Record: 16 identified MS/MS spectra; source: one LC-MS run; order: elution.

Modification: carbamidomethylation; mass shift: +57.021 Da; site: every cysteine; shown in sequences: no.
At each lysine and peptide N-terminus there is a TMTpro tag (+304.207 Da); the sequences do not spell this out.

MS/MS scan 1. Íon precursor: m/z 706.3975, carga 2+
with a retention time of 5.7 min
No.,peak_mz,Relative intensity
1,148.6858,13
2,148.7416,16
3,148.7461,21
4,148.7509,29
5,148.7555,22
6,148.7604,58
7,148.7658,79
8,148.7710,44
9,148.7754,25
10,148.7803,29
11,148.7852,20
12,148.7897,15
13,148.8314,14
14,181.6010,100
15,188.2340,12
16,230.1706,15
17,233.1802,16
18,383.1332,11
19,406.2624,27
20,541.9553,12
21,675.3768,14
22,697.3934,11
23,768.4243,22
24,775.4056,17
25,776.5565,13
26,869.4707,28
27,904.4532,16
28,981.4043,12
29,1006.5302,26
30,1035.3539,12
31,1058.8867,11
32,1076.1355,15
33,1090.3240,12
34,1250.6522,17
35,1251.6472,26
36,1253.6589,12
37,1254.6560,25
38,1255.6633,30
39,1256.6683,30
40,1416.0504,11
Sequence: THTMEGK
How sure: 95%
Not ruled out: n/a
Modified residues: only the fixed ones
Precursor mass error: +1.3 ppm
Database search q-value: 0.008
Fragment annotation:
* 869.4707 = y5
* 406.2624 = b1
* 1006.5302 = y6
* 768.4243 = y4
* 775.4056 = b4
* 904.4532 = b5
* 697.3934 = p-H2O++

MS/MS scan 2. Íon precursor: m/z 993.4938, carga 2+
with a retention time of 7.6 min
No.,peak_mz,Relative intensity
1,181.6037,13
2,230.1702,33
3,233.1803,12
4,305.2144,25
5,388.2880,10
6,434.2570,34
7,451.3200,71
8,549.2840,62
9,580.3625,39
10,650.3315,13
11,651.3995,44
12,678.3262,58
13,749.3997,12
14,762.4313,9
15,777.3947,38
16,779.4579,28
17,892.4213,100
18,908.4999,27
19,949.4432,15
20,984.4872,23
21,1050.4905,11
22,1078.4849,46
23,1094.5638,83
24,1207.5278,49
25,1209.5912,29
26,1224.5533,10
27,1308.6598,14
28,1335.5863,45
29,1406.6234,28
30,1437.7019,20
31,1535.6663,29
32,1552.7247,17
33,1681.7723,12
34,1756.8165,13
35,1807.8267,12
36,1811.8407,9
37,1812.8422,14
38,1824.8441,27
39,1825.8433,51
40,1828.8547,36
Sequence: EDEVDGEEQAEK
How sure: 99%
Not ruled out: n/a
Modified residues: only the fixed ones
Precursor mass error: +0.4 ppm
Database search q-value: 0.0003
Protein match: Craniofacial development protein 1 (Cfdp1, O88271)
Fragment annotation:
* 892.4213 = b5
* 1094.5638 = y7
* 451.3200 = y1
* 549.2840 = b2
* 678.3262 = b3
* 1207.5278 = b8
* 1078.4849 = b7
* 1335.5863 = b9
* 651.3995 = y3
* 580.3625 = y2
* 777.3947 = b4
* 434.2570 = b1
* 1209.5912 = y8
* 1535.6663 = b11
* 1406.6234 = b10
* 779.4579 = y4
* 908.4999 = y5
* 305.2144 = intact tag
* 984.4872 = p-H2O++
* 1437.7019 = y10
* 1552.7247 = y11
* 949.4432 = b6
* 1308.6598 = y9
* 650.3315 = a3
* 749.3997 = a4
* 1050.4905 = a7
* 762.4313 = y4-NH3

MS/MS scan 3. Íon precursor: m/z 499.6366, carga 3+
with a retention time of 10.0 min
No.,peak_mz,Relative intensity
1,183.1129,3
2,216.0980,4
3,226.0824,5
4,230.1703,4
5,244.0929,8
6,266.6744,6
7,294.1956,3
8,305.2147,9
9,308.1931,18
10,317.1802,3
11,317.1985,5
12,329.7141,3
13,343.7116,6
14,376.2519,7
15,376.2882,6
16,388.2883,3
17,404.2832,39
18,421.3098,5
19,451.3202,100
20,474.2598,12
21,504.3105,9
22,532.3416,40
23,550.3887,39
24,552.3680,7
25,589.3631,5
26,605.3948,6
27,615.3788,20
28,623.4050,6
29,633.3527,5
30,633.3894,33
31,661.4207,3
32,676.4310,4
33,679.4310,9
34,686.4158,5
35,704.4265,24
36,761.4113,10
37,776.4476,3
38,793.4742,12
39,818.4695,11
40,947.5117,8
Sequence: VQTANEVK
How sure: 99%
Not ruled out: n/a
Modified residues: only the fixed ones
Precursor mass error: +1.6 ppm
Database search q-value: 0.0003
Protein match: Kinesin-1 heavy chain (Kif5b, Q61768)
Fragment annotation:
* 451.3202 = y1
* 532.3416 = b2
* 550.3887 = y2
* 404.2832 = b1
* 633.3894 = b3
* 704.4265 = b4
* 615.3788 = b3-H2O
* 793.4742 = y4
* 818.4695 = b5
* 305.2147 = intact tag
* 679.4310 = y3
* 947.5117 = b6
* 244.0929 = int NE
* 376.2882 = a1
* 605.3948 = a3
* 226.0824 = int NE-H2O
* 686.4158 = b4-H2O
* 216.0980 = int NE-CO
* 676.4310 = a4
* 661.4207 = y3-H2O
* 776.4476 = y4-NH3

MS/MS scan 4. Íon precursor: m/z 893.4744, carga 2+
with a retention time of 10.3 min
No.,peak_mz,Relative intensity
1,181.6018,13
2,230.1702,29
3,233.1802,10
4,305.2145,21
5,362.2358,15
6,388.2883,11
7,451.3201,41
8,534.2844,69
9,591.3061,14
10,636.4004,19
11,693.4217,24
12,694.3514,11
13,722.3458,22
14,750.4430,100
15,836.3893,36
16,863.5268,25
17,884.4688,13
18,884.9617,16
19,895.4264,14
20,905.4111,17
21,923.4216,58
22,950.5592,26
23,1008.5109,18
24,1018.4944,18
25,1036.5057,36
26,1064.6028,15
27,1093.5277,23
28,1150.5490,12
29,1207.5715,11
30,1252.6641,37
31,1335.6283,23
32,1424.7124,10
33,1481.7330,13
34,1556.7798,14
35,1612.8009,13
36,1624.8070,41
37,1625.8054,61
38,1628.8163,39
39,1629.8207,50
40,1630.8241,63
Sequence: GGDGMNSIGGGQK
How sure: 99%
Not ruled out: n/a
Modified residues: only the fixed ones
Precursor mass error: +0.3 ppm
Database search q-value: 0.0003
Protein match: Procollagen-lysine,2-oxoglutarate 5-dioxygenase 2 (Plod2, Q9R0B9)
Fragment annotation:
* 750.4430 = y5
* 534.2844 = b3
* 923.4216 = b7
* 451.3201 = y1
* 1252.6641 = y10
* 836.3893 = b6
* 1036.5057 = b8
* 950.5592 = y7
* 863.5268 = y6
* 693.4217 = y4
* 1335.6283 = b12
* 1093.5277 = b9
* 722.3458 = b5
* 305.2145 = intact tag
* 636.4004 = y3
* 1018.4944 = b8-H2O
* 1008.5109 = a8
* 905.4111 = b7-H2O
* 884.9617 = p-NH3++
* 362.2358 = b1
* 1064.6028 = y8
* 895.4264 = a7
* 591.3061 = b4
* 884.4688 = p-H2O++
* 1150.5490 = b10
* 694.3514 = a5
* 1207.5715 = b11
* 1424.7124 = y12

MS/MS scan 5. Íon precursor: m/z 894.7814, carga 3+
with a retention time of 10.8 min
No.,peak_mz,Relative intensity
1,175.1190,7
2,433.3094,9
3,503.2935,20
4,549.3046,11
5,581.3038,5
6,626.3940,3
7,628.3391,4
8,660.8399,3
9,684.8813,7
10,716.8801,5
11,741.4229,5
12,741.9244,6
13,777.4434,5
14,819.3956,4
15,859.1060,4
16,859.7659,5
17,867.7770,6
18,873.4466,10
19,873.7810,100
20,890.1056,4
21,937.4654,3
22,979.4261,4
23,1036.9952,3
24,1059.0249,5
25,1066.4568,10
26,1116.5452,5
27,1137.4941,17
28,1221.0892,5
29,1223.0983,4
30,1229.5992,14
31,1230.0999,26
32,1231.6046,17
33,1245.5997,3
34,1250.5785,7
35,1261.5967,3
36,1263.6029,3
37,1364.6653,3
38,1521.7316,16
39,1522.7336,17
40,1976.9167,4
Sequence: M[+15.9949]VRPNQDGTLIASCSNDQTVR
How sure: 90%
Not ruled out: n/a
Modified residues: oxidation on M1
Precursor mass error: +1.4 ppm
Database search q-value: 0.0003
Protein match: Platelet-activating factor acetylhydrolase IB subunit beta (Pafah1b1, P63005)
Fragment annotation:
* 503.2935 = y4
* 1137.4941 = y10
* 1522.7336 = y14 isotope
* 1521.7316 = y14
* 873.4466 = p-CH4SO+++
* 1066.4568 = y9
* 175.1190 = y1
* 1250.5785 = y11
* 581.3038 = b7++
* 716.8801 = b10++
* 979.4261 = y8
* 819.3956 = y7
* 1245.5997 = b20-H2O++

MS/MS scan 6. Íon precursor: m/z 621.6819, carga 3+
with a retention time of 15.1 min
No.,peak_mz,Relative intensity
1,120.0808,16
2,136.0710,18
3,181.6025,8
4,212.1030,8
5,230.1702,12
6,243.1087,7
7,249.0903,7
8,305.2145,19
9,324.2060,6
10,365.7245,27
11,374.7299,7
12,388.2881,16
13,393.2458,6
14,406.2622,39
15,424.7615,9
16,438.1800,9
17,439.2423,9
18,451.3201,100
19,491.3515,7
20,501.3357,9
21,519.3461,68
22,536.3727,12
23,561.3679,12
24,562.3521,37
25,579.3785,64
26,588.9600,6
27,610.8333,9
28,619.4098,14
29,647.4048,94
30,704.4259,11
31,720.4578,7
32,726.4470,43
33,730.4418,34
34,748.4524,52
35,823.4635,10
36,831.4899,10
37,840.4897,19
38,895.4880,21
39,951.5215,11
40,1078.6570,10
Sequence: TLQTM[+15.9949]QNFQK
How sure: 99%
Not ruled out: n/a
Modified residues: oxidation on M5
Precursor mass error: +1.2 ppm
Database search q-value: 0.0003
Protein match: Charged multivesicular body protein 2b (Chmp2b, Q8BJF9)
Fragment annotation:
* 451.3201 = y1
* 647.4048 = b3
* 519.3461 = b2
* 579.3785 = y2
* 748.4524 = b4
* 726.4470 = y3
* 406.2622 = b1
* 562.3521 = y2-NH3
* 730.4418 = b4-H2O
* 895.4880 = b5
* 840.4897 = y4
* 305.2145 = intact tag
* 120.0808 = Imm-F
* 619.4098 = a3
* 561.3679 = y2-H2O
* 951.5215 = y5-NH3
* 823.4635 = y4-NH3
* 831.4899 = b5-CH4SO
* 501.3357 = b2-H2O
* 243.1087 = int QN
* 249.0903 = int TM[+15.9949]
* 491.3515 = a2
* 720.4578 = a4

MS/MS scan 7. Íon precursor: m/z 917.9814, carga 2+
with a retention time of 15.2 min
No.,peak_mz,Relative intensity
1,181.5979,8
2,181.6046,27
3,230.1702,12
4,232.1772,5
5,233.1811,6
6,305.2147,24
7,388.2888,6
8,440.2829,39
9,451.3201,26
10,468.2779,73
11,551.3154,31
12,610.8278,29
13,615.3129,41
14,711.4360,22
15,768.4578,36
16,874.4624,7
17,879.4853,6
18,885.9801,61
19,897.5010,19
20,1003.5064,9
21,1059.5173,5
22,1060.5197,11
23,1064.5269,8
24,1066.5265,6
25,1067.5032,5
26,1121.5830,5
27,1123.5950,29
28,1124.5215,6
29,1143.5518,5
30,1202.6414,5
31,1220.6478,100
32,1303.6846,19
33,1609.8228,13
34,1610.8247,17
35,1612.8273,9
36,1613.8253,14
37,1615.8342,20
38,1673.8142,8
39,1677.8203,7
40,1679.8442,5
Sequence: YM[+15.9949]PPEEGPYK
How sure: 99%
Not ruled out: n/a
Modified residues: oxidation on M2
Precursor mass error: +0.8 ppm
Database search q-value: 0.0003
Protein match: Filamin-C (Flnc, Q8VHX6)
Fragment annotation:
* 1220.6478 = y8
* 468.2779 = b1
* 885.9801 = p-CH4SO++
* 615.3129 = b2
* 440.2829 = a1
* 768.4578 = y4
* 551.3154 = b2-CH4SO
* 610.8278 = y8++
* 1123.5950 = y7
* 451.3201 = y1
* 305.2147 = intact tag
* 711.4360 = y3
* 897.5010 = y5
* 1303.6846 = y9-CH4SO
* 1003.5064 = b6-CH4SO
* 874.4624 = b5-CH4SO
* 1124.5215 = b7
* 879.4853 = y5-H2O
* 1202.6414 = y8-H2O
* 1067.5032 = b6

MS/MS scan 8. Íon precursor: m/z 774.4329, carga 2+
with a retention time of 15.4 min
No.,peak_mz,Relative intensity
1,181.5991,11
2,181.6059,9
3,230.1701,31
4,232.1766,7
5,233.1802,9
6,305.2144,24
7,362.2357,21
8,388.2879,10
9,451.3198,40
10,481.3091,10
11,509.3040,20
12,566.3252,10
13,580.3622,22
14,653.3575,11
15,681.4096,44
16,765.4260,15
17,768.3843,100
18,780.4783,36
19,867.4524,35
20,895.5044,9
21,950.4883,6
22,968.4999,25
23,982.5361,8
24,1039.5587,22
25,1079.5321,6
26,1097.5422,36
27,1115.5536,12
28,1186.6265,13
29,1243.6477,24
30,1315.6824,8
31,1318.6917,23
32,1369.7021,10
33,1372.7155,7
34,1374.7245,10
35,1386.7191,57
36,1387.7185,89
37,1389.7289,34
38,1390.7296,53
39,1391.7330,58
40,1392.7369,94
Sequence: GFGSDVTEK
How sure: 99%
Not ruled out: n/a
Modified residues: only the fixed ones
Precursor mass error: +1.6 ppm
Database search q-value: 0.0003
Protein match: Ethanolamine kinase 1 (Etnk1, Q9D4V0)
Fragment annotation:
* 768.3843 = b5
* 681.4096 = y3
* 451.3198 = y1
* 780.4783 = y4
* 1097.5422 = b8
* 867.4524 = b6
* 968.4999 = b7
* 305.2144 = intact tag
* 580.3622 = y2
* 1039.5587 = y7
* 362.2357 = b1
* 509.3040 = b2
* 765.4260 = p-H2O++
* 1186.6265 = y8
* 653.3575 = b4
* 481.3091 = a2
* 566.3252 = b3
* 895.5044 = y5
* 982.5361 = y6
* 1079.5321 = b8-H2O
* 950.4883 = b7-H2O

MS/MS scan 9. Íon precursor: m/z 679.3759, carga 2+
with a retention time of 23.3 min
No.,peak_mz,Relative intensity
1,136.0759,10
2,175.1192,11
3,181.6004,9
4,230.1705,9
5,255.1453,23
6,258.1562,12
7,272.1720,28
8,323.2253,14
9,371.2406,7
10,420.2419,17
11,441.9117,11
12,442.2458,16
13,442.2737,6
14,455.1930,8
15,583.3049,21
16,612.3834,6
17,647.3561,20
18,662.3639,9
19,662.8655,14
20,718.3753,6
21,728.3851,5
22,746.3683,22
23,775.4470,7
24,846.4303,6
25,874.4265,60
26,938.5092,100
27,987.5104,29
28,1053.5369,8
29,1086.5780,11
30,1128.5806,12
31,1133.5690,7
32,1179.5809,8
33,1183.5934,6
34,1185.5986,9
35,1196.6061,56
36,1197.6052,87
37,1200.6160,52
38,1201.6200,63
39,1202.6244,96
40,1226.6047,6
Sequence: DYYQIVPR
How sure: 99%
Not ruled out: n/a
Modified residues: only the fixed ones
Precursor mass error: +0.7 ppm
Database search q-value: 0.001
Protein match: Protein O-glucosyltransferase 1 (Poglut1, Q8BYB9)
Fragment annotation:
* 938.5092 = y7
* 874.4265 = b4
* 987.5104 = b5
* 272.1720 = y2
* 255.1453 = y2-NH3
* 746.3683 = b3
* 583.3049 = b2
* 420.2419 = b1
* 1086.5780 = b6
* 175.1192 = y1
* 136.0759 = Imm-Y
* 455.1930 = int YYQ
* 775.4470 = y6
* 371.2406 = y3
* 718.3753 = a3
* 846.4303 = a4
* 612.3834 = y5

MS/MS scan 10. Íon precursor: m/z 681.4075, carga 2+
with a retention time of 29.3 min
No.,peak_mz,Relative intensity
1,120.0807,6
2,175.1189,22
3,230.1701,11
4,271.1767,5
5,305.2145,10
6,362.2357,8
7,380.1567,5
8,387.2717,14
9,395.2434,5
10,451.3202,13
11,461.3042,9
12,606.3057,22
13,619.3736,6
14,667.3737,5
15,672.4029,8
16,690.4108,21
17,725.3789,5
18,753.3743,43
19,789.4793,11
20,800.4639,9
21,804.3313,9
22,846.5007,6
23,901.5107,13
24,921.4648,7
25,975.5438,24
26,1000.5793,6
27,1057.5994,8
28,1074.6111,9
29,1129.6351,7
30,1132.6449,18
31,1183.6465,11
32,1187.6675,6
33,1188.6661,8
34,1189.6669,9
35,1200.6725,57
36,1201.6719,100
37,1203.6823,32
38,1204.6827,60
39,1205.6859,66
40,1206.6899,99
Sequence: GVTGAVGEVLR
How sure: 99%
Not ruled out: n/a
Modified residues: only the fixed ones
Precursor mass error: +0.4 ppm
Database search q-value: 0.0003
Protein match: Autophagy-related protein 2 homolog B (Atg2b, Q80XK6)
Fragment annotation:
* 975.5438 = b8
* 175.1189 = y1
* 690.4108 = b5
* 387.2717 = y3
* 901.5107 = y9
* 789.4793 = b6
* 305.2145 = intact tag
* 461.3042 = b2
* 1074.6111 = b9
* 800.4639 = y8
* 672.4029 = y6
* 362.2357 = b1
* 846.5007 = b7
* 619.3736 = b4
* 1000.5793 = y10
* 271.1767 = y2-NH3

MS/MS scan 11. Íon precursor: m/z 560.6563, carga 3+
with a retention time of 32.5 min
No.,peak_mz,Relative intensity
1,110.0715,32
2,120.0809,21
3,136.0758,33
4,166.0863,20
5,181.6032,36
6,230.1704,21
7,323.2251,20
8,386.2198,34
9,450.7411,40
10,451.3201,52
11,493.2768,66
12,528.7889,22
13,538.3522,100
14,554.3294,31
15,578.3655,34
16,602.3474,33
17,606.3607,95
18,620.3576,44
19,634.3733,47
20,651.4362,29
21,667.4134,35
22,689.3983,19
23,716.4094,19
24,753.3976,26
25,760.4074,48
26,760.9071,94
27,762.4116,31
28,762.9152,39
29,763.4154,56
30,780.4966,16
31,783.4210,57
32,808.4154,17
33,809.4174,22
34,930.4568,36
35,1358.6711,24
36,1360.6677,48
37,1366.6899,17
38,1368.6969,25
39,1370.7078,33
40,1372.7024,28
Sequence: DLSYM[+15.9949]VISK
How sure: 99%
Not ruled out: n/a
Modified residues: oxidation on M5
Precursor mass error: +0.6 ppm
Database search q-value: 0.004
Protein match: CD109 antigen (Cd109, Q8R422)
Fragment annotation:
* 538.3522 = y2
* 783.4210 = b4
* 451.3201 = y1
* 620.3576 = b3
* 930.4568 = b5
* 136.0758 = Imm-Y
* 602.3474 = b3-H2O
* 651.4362 = y3

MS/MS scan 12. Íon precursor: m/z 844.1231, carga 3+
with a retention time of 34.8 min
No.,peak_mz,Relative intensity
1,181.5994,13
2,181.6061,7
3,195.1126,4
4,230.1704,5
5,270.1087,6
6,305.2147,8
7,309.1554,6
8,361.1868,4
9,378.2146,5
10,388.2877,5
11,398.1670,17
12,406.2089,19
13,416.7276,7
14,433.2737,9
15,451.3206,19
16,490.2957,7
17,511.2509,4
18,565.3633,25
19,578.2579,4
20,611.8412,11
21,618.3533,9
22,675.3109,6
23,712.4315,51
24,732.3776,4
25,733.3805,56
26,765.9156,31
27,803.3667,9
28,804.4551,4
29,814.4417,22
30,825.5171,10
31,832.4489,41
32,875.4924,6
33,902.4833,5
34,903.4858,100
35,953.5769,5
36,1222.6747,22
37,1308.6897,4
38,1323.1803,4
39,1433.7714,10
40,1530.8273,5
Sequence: QGQDVAPPPNPGDQIFNK
How sure: 99%
Not ruled out: n/a
Modified residues: only the fixed ones
Precursor mass error: +0.1 ppm
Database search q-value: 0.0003
Protein match: Microtubule-associated protein RP/EB family member 3 (Mapre3, Q6PER3)
Fragment annotation:
* 903.4858 = b6
* 733.3805 = b4
* 712.4315 = y3
* 832.4489 = b5
* 765.9156 = y11++
* 565.3633 = y2
* 1222.6747 = y8
* 814.4417 = y12++
* 451.3206 = y1
* 406.2089 = int PPPN
* 398.1670 = int PGDQ
* 611.8412 = y8++
* 825.5171 = y4
* 1433.7714 = y10
* 433.2737 = b1
* 618.3533 = b3
* 305.2147 = intact tag
* 490.2957 = b2
* 875.4924 = a6
* 309.1554 = int PPN
* 270.1087 = int PGD
* 953.5769 = y5
* 1530.8273 = y11
* 511.2509 = int PGDQI
* 578.2579 = int PPNPGD
* 195.1126 = int PP
* 804.4551 = a5
* 1308.6897 = b10

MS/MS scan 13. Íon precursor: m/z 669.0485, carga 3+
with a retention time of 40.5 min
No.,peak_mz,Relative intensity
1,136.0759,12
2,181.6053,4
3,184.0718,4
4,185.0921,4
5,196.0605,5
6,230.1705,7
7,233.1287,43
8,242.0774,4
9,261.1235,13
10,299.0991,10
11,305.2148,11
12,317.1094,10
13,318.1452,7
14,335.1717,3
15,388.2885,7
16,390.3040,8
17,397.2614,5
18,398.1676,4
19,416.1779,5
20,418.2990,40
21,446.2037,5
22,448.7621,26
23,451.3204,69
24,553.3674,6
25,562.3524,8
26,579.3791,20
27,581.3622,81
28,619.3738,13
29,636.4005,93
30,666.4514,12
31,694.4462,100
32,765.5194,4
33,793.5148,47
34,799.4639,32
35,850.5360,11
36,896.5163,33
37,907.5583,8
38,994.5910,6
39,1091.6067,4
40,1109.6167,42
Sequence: LYIVGGSDPYGQK
How sure: 99%
Not ruled out: n/a
Modified residues: only the fixed ones
Precursor mass error: +3.0 ppm
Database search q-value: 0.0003
Protein match: Influenza virus NS1A-binding protein homolog (Ivns1abp, Q920Q8)
Fragment annotation:
* 694.4462 = b3
* 636.4005 = y3
* 581.3622 = b2
* 451.3204 = y1
* 793.5148 = b4
* 233.1287 = int PY-CO
* 1109.6167 = b8
* 418.2990 = b1
* 896.5163 = y5
* 799.4639 = y4
* 448.7621 = y5++
* 579.3791 = y2
* 261.1235 = int PY
* 619.3738 = y3-NH3
* 136.0759 = Imm-Y
* 666.4514 = a3
* 305.2148 = intact tag
* 850.5360 = b5
* 317.1094 = int GGSD
* 390.3040 = a1
* 907.5583 = b6
* 562.3524 = y2-NH3
* 318.1452 = int PYG
* 553.3674 = a2
* 994.5910 = b7
* 446.2037 = int PYGQ
* 1091.6067 = b8-H2O
* 765.5194 = a4

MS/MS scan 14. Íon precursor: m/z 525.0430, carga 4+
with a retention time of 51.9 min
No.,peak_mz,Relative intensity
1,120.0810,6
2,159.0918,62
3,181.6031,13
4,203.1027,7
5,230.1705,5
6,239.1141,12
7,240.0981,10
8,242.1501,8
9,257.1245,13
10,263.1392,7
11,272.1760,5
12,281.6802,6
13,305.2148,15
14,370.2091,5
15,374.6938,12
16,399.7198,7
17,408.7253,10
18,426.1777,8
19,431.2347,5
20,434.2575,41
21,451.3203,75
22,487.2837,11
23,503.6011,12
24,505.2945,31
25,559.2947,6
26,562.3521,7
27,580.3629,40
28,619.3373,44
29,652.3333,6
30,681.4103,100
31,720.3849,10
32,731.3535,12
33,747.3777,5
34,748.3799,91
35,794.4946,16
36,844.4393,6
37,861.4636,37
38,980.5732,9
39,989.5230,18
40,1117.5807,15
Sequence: EANELQQWITEK
How sure: 99%
Not ruled out: n/a
Modified residues: only the fixed ones
Precursor mass error: +1.4 ppm
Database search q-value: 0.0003
Protein match: Spectrin alpha chain, non-erythrocytic 1 (Sptan1, P16546)
Fragment annotation:
* 681.4103 = y3
* 748.3799 = b4
* 451.3203 = y1
* 159.0918 = Imm-W
* 619.3373 = b3
* 434.2575 = b1
* 580.3629 = y2
* 861.4636 = b5
* 505.2945 = b2
* 989.5230 = b6
* 794.4946 = y4
* 305.2148 = intact tag
* 1117.5807 = b7
* 257.1245 = int QQ
* 731.3535 = b4-NH3
* 487.2837 = b2-H2O
* 720.3849 = a4
* 980.5732 = y5
* 242.1501 = int LQ
* 562.3521 = y2-H2O
* 281.6802 = y2-H2O++
* 844.4393 = b5-NH3
* 370.2091 = int LQQ

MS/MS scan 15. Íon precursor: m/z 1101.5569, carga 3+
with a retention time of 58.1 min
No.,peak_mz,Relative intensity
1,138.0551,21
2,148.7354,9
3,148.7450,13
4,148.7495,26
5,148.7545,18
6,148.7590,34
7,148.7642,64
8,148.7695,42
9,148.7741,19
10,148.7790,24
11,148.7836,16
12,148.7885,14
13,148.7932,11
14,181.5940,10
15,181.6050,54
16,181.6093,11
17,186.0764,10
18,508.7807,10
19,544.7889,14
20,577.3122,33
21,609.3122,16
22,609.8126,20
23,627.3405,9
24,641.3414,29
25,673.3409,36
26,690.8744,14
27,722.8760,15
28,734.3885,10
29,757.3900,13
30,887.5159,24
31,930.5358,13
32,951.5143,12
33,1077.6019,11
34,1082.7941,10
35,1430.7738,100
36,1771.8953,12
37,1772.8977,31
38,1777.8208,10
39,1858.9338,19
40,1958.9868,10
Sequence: GLTM[+15.9949]LDHEQVSPEDPGAQFLIQTGSVGR
How sure: 90%
Not ruled out: n/a
Modified residues: oxidation on M4
Precursor mass error: -2.6 ppm
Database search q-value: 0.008
Protein match: SUMO-activating enzyme subunit 1 (Sae1, Q9R1T2)
Fragment annotation:
* 1430.7738 = y14
* 673.3409 = b9++
* 887.5159 = b6-CH4SO
* 609.8126 = b8++ isotope
* 1858.9338 = y18
* 609.3122 = b8++
* 722.8760 = b10++
* 544.7889 = b7++
* 930.5358 = y9
* 757.3900 = b11-H2O++
* 951.5143 = b6
* 1771.8953 = y17
* 1077.6019 = y10

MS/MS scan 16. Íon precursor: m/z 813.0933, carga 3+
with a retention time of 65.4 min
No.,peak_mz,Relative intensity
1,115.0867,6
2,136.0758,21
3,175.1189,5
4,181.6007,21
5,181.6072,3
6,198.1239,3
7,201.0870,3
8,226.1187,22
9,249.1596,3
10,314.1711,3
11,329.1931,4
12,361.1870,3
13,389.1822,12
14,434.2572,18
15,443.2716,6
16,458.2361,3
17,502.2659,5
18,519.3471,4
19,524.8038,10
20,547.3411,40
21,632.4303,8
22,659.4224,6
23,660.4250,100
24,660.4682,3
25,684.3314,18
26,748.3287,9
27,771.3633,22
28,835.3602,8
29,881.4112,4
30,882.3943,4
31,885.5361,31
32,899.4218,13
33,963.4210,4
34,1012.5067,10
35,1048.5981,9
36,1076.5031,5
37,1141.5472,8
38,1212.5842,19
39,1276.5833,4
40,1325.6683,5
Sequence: ELIPQYLAELQSPEEM[+15.9949]AR
How sure: 99%
Not ruled out: n/a
Modified residues: oxidation on M16
Precursor mass error: +2.0 ppm
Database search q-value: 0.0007
Protein match: Tubulin-specific chaperone D (Tbcd, Q8BYA0)
Fragment annotation:
* 660.4250 = b3
* 547.3411 = b2
* 885.5361 = b5
* 226.1187 = int PQ
* 771.3633 = y7-CH4SO
* 136.0758 = Imm-Y
* 1212.5842 = y11-CH4SO
* 434.2572 = b1
* 684.3314 = y6-CH4SO
* 899.4218 = y8-CH4SO
* 389.1822 = int PQY
* 1012.5067 = y9-CH4SO
* 748.3287 = y6
* 1048.5981 = b6
* 632.4303 = a3
* 835.3602 = y7
* 1141.5472 = y10-CH4SO
* 175.1189 = y1
* 502.2659 = int IPQY
* 1325.6683 = y12-CH4SO
* 1076.5031 = y9
* 329.1931 = y3-CH4SO
* 963.4210 = y8
* 519.3471 = a2
* 1276.5833 = y11
* 198.1239 = int PQ-CO
* 458.2361 = y4-CH4SO
* 201.0870 = int AE
* 314.1711 = int LAE

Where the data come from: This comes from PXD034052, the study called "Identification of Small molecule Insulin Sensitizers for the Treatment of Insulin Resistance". The sample was obtained from Mus musculus. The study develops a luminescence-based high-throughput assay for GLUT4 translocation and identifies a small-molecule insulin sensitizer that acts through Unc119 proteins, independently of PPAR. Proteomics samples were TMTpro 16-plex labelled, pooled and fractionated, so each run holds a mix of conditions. Recorded for this sample: multiplex: pooled TMTpro-16plex channels of mixed experimental conditions. Enzyme: trypsin. Spectra were recorded on Orbitrap Eclipse using HCD fragmentation.